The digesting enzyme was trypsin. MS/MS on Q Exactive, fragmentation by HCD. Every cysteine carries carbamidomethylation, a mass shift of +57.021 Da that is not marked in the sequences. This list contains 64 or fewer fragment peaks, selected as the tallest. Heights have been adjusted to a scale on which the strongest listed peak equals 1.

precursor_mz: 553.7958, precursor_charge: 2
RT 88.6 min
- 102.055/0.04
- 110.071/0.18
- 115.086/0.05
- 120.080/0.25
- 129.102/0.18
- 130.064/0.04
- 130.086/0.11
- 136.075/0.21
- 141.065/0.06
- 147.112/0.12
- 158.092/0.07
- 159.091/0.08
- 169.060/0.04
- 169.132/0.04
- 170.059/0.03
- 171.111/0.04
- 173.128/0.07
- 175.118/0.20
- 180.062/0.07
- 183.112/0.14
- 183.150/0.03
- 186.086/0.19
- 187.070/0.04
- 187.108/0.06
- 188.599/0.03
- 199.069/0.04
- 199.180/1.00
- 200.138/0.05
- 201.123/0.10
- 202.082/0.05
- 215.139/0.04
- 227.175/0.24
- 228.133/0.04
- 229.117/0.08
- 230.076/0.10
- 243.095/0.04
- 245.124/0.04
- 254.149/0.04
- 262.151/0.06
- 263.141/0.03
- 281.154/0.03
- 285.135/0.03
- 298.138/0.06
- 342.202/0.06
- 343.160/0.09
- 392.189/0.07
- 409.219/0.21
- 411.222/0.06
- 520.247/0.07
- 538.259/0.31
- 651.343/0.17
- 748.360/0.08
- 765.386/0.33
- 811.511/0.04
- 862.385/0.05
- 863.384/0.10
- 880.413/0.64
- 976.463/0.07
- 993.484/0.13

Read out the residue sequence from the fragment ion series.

A precursor at m/z 553.7958 with charge 2+ means a neutral mass of 1105.577 Da.

The y ladder begins at 19.018 (water plus a proton) and is read from the C-terminus:
y1 175.118: +156.100 = R
y2 262.151: +87.033 = S
y3 409.219: +147.068 = F
y4 538.259: +129.040 = E
y5 651.343: +113.084 = L/I
y6 765.386: +114.043 = N
y7 880.413: +115.027 = D
Remaining mass between the last y ion and MH+: 226.17 = maybe L/I + L/I

b series, read from the N-terminus, beginning at a proton (1.007):
b2 227.175: +226.168 = maybe L/I + L/I
b3 342.202: +115.027 = D

Reading, N- to C-terminus: [226.168]DNLEFSR (unresolved stretches are given as masses). Each L may be isoleucine.

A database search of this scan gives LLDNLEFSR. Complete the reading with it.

LL weighs 226.168, for the gap of 226.168.
Calculated mass 1105.577 Da; observed 1105.577 Da.

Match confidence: 99%
Ions assigned: y1 at 175.118, y2 at 262.151, y3 at 409.219, y4 at 538.259, y5 at 651.343, y6 at 765.386, y7 at 880.413, b2 at 227.175, b3 at 342.202, y1-NH3 at 158.092, y2-NH3 at 245.124, y3-NH3 at 392.189, y4-H2O at 520.247, y6-NH3 at 748.360, y7-NH3 at 863.384, y8-NH3 at 976.463, a2 at 199.180, int NL-CO at 200.138, int LD-CO at 201.123, int DN-CO at 202.082, int NL at 228.133, int LD at 229.117, int DN at 230.076, int LDN at 343.160, immonium E at 102.055, immonium F at 120.080